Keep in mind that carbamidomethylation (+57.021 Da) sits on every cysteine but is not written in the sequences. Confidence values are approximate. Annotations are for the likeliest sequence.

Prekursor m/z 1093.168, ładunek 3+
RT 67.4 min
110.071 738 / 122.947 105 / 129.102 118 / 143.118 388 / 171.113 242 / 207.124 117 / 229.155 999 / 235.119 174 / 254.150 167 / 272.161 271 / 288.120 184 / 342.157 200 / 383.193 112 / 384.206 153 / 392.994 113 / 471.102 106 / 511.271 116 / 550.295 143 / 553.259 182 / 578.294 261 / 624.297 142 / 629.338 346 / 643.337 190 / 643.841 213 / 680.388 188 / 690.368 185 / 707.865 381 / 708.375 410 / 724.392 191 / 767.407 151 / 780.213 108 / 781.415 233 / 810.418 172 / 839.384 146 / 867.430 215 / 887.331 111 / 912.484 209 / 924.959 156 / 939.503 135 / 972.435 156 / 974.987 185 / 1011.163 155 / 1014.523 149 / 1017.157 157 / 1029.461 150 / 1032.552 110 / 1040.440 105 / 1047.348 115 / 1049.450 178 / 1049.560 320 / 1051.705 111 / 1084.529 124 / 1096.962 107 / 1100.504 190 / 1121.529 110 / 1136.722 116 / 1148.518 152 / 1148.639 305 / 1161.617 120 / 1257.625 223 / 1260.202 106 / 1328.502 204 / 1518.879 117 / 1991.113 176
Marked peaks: 229.155 y2 +PL, 724.392 y6, 781.415 y7 +G, 171.113 b2 +GL, 272.161 b3 +T, 708.375 b7, 383.193 b8(2+) +G, 643.337 b12(2+), 707.865 b13(2+) +E, 254.150 b3-18, 690.368 b7-18, 143.118 a2, 288.120 internal TEG, 342.157 internal HGF, 384.206 internal FHV, 110.071 imm(H), 643.841 b12(2+)+i
Sequence: GLTEGLHGFHVHEFGDNTAGCTSAGPHFNPL as its M+1 isotope
Confidence in the match: 80%
Not ruled out: GLTEGLHGFHVHEFGDN(deam)TAGCTSAGPHFNPL, probability 10%
Species: Homo sapiens
Observed mass: 3276.482 Da (M+1 peak)

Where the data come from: The sample was sourced from Homo sapiens. The sample: clinical group: histologically normal; time: adult; material: lung; extract: SDS-PAGE gel protein fractionation; method: gel fractionation, LTQ Orbitrap Elite; fraction: 19. The fragments were produced by HCD.